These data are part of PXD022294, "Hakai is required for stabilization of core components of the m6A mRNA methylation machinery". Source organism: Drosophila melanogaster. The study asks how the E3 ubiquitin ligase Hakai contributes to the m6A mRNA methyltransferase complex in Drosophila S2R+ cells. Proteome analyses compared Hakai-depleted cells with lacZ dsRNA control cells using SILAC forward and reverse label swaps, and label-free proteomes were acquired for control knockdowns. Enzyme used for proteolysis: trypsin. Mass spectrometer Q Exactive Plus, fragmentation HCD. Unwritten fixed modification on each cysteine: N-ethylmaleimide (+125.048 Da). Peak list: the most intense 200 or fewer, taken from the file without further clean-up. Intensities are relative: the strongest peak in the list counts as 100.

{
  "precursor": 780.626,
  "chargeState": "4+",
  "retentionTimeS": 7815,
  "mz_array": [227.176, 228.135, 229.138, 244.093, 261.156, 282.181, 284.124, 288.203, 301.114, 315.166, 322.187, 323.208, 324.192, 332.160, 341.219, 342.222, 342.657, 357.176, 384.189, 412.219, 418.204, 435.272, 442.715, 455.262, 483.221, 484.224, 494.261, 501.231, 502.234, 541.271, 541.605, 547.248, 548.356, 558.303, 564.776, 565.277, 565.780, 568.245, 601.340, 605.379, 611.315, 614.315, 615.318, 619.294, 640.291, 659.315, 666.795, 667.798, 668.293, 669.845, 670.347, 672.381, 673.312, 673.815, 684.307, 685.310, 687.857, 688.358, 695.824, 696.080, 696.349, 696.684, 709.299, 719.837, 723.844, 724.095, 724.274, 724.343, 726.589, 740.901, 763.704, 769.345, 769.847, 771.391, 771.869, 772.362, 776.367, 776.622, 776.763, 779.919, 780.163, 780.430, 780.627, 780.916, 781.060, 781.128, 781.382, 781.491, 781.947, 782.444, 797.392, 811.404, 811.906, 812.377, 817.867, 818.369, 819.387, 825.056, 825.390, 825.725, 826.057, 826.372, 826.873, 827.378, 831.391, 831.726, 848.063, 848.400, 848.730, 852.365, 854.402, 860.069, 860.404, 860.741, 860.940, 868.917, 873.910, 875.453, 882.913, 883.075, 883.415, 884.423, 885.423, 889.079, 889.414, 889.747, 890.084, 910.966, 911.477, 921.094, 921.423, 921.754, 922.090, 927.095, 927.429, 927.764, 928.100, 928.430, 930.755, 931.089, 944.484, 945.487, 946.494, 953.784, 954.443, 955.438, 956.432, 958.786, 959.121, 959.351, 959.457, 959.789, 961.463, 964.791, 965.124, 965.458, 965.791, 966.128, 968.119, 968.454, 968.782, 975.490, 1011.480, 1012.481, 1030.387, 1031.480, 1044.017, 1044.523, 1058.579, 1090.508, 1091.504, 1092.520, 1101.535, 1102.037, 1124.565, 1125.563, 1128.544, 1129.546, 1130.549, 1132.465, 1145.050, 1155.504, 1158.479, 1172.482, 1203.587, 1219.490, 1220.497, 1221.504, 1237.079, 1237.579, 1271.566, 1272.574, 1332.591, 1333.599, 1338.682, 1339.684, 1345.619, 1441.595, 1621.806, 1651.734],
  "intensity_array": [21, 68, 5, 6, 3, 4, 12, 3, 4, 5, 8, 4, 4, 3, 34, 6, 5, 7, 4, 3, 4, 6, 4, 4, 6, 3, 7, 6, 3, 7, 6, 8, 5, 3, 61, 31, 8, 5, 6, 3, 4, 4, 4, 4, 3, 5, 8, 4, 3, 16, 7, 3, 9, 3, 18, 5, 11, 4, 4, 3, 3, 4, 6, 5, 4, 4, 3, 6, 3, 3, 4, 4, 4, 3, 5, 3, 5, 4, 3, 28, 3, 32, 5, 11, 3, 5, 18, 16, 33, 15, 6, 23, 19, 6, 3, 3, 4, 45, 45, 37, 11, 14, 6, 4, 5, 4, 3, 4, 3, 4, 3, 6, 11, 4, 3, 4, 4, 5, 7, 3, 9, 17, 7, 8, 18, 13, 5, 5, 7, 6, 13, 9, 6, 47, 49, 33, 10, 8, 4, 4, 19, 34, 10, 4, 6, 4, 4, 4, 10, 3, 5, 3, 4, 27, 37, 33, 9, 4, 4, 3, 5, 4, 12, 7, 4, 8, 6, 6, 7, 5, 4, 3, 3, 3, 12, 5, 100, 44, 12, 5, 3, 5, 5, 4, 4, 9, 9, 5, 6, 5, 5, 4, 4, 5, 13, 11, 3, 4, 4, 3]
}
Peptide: NLINSSW(+15.99)SDHEAKPGEPIPFSIHEQDR - 0.70
Precursor neutral mass: 3118.475 Da
Explained peaks:
- 418.20: y3
- 547.25: y4
- 684.31: y5
- 342.66: y5(2+)
- 797.39: y6
- 884.42: y7
- 442.72: y7(2+)
- 1128.54: y9
- 564.78: y9(2+)
- 1338.68: y11
- 669.85: y11(2+)
- 1621.81: y14
- 811.40: y14(2+)
- 541.27: y14(3+)
- 875.45: y15(2+)
- 910.97: y16(2+)
- 975.49: y17(2+)
- 1044.02: y18(2+)
- 696.35: y18(3+)
- 1101.54: y19(2+)
- 1145.05: y20(2+)
- 763.70: y20(3+)
- 860.07: y22(3+)
- 889.08: y23(3+)
- 927.10: y24(3+)
- 964.79: y25(3+)
- 723.84: y25(4+)
- 228.14: b2
- 341.22: b3
- 455.26: b4
- 1237.08: y21-18(2+)
- 323.21: b3-18
- 324.19: b3-17
- 611.32: b6-18
- 818.37: b15-17(2+)
- 776.37: precursor-17(4+)
- 780.63: precursor(4+)
- 227.18: internal LI
- 244.09: internal QD
- 284.12: internal PGE
- 315.17: internal INS
- 332.16: internal PFS
- 412.22: internal KPGE
- 494.26: internal PGEPI
- 229.14: b2+i
- 342.22: b3+i
- 541.61: y14(3+)+i
- 565.28: y9(2+)+i
- 565.78: y9(2+)+2i
- 670.35: y11(2+)+i
- 685.31: y5+i
- 696.68: y18(3+)+i
- 724.10: y25(4+)+i
- 724.34: y25(4+)+2i
- 776.62: precursor-17(4+)+i
- 811.91: y14(2+)+i
- 860.40: y22(3+)+i
- 860.74: y22(3+)+2i
- 885.42: y7+i
- 889.41: y23(3+)+i
- 889.75: y23(3+)+2i
- 890.08: y23(3+)+3i
- 927.43: y24(3+)+i
- 927.76: y24(3+)+2i
- 928.10: y24(3+)+3i
- 965.12: y25(3+)+i
- 965.46: y25(3+)+2i
- 965.79: y25(3+)+3i
- 1044.52: y18(2+)+i
- 1102.04: y19(2+)+i
- 1129.55: y9+i
- 1130.55: y9+2i
- 1237.58: y21-18(2+)+i
- 1339.68: y11+i